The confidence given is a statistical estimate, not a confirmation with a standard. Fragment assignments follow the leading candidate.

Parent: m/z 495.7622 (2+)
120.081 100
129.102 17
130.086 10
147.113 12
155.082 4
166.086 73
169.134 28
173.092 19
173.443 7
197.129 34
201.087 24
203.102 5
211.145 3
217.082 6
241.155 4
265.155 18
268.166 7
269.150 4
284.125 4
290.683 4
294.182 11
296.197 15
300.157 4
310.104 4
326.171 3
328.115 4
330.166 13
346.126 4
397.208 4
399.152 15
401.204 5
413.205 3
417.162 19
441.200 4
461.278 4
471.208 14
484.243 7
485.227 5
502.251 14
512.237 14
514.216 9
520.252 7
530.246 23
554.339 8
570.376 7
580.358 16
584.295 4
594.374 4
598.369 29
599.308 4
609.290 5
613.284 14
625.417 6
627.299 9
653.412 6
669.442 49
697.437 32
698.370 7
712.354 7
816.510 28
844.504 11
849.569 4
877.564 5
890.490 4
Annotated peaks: 166.086: y1+, 265.155: y2+, 461.278: y4+, 201.087: b2+, 417.162: b4+, 530.246: b5+, 627.299: b6+, 284.125: b3-H2O+, 399.152: b4-H2O+, 512.237: b5-H2O+, 609.290: b6-H2O+, 173.092: a2+, 502.251: a5+, 599.308: a6+, 296.197: int. PVV, 326.171: int. DLP, 328.115: int. ETD-H2O, 330.166: int. TDL, 346.126: int. ETD, 120.081: Imm-F
Match: AETDLPVVF
Confidence in the match: 0.99
Other possibilities: none
Mods: none
Share of listed intensity explained: 45%
Bond coverage: 6 of 8
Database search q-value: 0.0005
Source protein: Thioredoxin reductase 1, cytoplasmic (TXNRD1, Q16881)
Location: 116-124
Organism: Homo sapiens
Observed mass: 989.510 Da
Order not shown by the fragments: A1-E2, T3-D4

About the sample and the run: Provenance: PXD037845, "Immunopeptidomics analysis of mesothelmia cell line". The biological material was derived from Homo sapiens. No digest: the peptides were measured without adding a protease. Measured on Orbitrap Fusion.